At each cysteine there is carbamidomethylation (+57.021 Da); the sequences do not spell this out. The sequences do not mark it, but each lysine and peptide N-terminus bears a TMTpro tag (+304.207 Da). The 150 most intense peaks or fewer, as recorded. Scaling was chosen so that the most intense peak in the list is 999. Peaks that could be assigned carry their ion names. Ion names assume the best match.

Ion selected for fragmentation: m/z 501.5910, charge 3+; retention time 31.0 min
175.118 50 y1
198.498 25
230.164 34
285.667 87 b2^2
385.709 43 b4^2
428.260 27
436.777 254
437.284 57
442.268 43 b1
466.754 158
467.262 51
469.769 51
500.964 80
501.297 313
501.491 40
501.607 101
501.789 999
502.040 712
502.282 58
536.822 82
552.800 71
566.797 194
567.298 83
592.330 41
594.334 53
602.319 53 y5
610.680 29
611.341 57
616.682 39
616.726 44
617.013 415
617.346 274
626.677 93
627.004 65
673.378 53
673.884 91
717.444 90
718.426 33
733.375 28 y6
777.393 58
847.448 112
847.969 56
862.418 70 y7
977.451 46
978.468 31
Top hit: HQAEMALNER [90%]
Molecular formula: C56[13C]7H104N18[15N]2O20S | Mass error: -8.0 ppm | Intensity explained: 7% | Observed mass: 1501.751 Da | Order taken from the database: A6-E9

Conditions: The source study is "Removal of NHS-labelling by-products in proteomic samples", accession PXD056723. The study's record names Homo sapiens and Bos taurus. Conditions of this sample: strain: Expi293; material: cell line tryptic peptides; treatment: Tris quench. Proteins were proteolysed with trypsin. The mass spectrometer used was Orbitrap Ascend, with HCD as the fragmentation method.